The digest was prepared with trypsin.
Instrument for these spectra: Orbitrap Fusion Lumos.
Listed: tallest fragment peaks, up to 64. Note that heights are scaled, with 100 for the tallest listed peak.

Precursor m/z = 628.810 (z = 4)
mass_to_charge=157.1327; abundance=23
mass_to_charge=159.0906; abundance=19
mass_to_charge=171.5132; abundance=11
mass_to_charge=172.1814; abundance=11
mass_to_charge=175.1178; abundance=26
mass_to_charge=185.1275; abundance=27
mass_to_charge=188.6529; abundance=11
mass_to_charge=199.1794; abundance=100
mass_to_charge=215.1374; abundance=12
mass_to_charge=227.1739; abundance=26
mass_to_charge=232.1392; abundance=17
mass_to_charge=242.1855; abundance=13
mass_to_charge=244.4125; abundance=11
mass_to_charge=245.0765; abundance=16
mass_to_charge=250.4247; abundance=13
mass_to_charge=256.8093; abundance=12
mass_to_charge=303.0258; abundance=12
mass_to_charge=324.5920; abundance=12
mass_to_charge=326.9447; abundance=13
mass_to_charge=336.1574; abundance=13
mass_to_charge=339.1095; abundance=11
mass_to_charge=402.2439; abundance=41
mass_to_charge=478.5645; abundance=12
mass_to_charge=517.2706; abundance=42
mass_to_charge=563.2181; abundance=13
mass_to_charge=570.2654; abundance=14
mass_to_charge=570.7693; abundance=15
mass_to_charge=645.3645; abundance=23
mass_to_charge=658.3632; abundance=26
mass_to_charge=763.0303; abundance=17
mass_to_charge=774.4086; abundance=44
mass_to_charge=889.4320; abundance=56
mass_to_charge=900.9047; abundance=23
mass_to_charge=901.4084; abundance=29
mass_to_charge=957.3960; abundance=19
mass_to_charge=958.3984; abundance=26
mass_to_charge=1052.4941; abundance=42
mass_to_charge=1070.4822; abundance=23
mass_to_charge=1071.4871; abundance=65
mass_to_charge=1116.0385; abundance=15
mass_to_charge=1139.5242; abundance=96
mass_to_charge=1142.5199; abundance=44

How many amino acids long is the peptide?
Length: 21 residues.

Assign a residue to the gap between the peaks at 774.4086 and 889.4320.
The observed gap, 115.0234, agrees with the residue mass of aspartate (D), 115.0269.

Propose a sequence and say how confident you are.
IIEDLKWDFNVSYDEKDAVGR (confident)

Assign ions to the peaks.
159.09 [imm. W]; 175.12 [y(1)]; 199.18 [a(2)]; 227.17 [b(2)]; 232.14 [y(2)]; 242.19 [int LK]; 245.08 [int ED]; 402.24 [y(4)]; 517.27 [y(5)]; 563.22 [int WDFN]; 570.27 [y(10)^2+]; 570.77 [y(10)^2+ isotope]; 645.36 [y(6)]; 774.41 [y(7)]; 889.43 [y(8)]; 900.90 [y(15)^2+]; 901.41 [y(15)^2+ isotope]; 1052.49 [y(9)]; 1139.52 [y(10)]

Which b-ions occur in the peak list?
b2.

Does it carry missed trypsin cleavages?
2, C-terminal to K6 and K16.